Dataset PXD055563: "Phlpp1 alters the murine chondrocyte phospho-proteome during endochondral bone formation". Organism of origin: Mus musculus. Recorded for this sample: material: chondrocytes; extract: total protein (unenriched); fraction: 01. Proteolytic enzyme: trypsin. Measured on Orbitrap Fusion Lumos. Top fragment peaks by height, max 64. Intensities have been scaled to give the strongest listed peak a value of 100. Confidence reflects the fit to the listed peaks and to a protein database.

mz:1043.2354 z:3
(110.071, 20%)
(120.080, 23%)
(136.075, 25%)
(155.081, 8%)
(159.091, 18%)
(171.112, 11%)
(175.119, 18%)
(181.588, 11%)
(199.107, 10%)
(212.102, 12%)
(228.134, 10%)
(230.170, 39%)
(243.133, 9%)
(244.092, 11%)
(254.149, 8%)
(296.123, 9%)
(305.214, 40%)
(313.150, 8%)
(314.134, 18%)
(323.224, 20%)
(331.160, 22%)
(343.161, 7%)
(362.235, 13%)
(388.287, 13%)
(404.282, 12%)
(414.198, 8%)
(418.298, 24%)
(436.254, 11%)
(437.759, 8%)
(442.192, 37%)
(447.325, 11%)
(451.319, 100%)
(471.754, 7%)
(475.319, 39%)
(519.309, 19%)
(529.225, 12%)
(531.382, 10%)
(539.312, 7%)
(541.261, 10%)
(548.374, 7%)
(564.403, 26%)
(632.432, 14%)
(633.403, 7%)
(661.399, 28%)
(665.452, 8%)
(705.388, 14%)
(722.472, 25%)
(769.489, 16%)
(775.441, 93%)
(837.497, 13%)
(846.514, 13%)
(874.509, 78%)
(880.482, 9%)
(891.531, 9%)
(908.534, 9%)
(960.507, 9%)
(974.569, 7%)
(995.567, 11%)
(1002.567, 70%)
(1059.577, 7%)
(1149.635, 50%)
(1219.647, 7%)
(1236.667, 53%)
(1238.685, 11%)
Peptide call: [+304.2071]-GLWNVQFSPTDQVLATASADGTIK[+304.2071] - 0.99
Mods: a TMTpro tag on the N-terminus and a TMTpro tag on K24
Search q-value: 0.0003
Neutral mass: 3126.684 Da
Order taken from the database: P9-L14, A15-A17
Explained peaks:
(110.071, 20%) "?"
(120.080, 23%) "F immonium"
(136.075, 25%) "?"
(155.081, 8%) "?"
(159.091, 18%) "W immonium"
(171.112, 11%) "internal PT-CO"
(175.119, 18%) "?"
(181.588, 11%) "?"
(199.107, 10%) "internal PT"
(212.102, 12%) "?"
(228.134, 10%) "internal VQ"
(230.170, 39%) "?"
(243.133, 9%) "?"
(244.092, 11%) "internal DQ"
(254.149, 8%) "?"
(296.123, 9%) "internal PTD-H2O"
(305.214, 40%) "cleaved tag"
(313.150, 8%) "?"
(314.134, 18%) "internal PTD"
(323.224, 20%) "?"
(331.160, 22%) "internal ATAS"
(343.161, 7%) "internal DQV"
(362.235, 13%) "b1"
(388.287, 13%) "?"
(404.282, 12%) "?"
(414.198, 8%) "?"
(418.298, 24%) "?"
(436.254, 11%) "?"
(437.759, 8%) "?"
(442.192, 37%) "internal PTDQ"
(447.325, 11%) "a2"
(451.319, 100%) "y1"
(471.754, 7%) "?"
(475.319, 39%) "b2"
(519.309, 19%) "?"
(529.225, 12%) "?"
(531.382, 10%) "?"
(539.312, 7%) "?"
(541.261, 10%) "internal PTDQV"
(548.374, 7%) "?"
(564.403, 26%) "y2"
(632.432, 14%) "?"
(633.403, 7%) "a3"
(661.399, 28%) "b3"
(665.452, 8%) "y3"
(705.388, 14%) "?"
(722.472, 25%) "y4"
(769.489, 16%) "?"
(775.441, 93%) "b4"
(837.497, 13%) "y5"
(846.514, 13%) "a5"
(874.509, 78%) "b5"
(880.482, 9%) "?"
(891.531, 9%) "?"
(908.534, 9%) "y6"
(960.507, 9%) "?"
(974.569, 7%) "a6"
(995.567, 11%) "y7"
(1002.567, 70%) "b6"
(1059.577, 7%) "?"
(1149.635, 50%) "b7"
(1219.647, 7%) "b8-NH3"
(1236.667, 53%) "b8"
(1238.685, 11%) "y10"